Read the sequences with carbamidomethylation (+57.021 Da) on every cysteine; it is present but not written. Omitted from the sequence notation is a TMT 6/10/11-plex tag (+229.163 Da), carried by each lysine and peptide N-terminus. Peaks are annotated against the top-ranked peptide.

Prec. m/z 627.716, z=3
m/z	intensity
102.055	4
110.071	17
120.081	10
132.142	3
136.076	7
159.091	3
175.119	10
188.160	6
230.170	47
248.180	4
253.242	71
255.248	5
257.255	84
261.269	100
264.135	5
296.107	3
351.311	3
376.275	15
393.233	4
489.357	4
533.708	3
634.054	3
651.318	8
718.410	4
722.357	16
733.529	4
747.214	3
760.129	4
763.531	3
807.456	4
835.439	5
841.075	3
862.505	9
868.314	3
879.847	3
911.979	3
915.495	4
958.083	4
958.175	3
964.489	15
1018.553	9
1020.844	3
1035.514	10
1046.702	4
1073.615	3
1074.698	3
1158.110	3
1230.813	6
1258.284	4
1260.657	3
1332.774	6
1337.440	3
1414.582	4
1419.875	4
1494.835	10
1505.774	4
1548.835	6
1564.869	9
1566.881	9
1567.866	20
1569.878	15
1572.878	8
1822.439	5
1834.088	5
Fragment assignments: [(376.28, "y1 +K"), (733.53, "y2 +K"), (1046.70, "y5 +EAL"), (1230.81, "y7 +AL"), (393.23, "b1 +Y"), (651.32, "b3 +EE"), (722.36, "b4 +A"), (835.44, "b5 +L"), (964.49, "b6 +E"), (1035.51, "b7 +A"), (102.06, "Imm-E"), (136.08, "Imm-Y"), (230.17, "tag ion")]
Best candidate: YEEALEALKK
Conf.: 0.90
Formula: C78[13C]12H148N15[15N]3O24
Monoisotopic mass: 1880.1228 Da
Bonds covered: 8 of 9
Taxon: Mytilus galloprovincialis
Order not fixed by the main ion series: none

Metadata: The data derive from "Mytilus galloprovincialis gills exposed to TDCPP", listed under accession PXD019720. Sample: Mytilus galloprovincialis. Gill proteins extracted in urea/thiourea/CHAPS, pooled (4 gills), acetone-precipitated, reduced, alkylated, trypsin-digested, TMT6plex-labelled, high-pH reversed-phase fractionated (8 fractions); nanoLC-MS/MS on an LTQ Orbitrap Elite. Recorded for this sample: run type: fraction series; material: gills; mixed conditions: control, solvent control (acetone) and TDCPP 10 µg/L at 7 and 28 days; extract: high pH reversed-phase peptide fraction; fraction: fraction 5. The sample was digested using trypsin. Data were collected on LTQ Orbitrap Elite.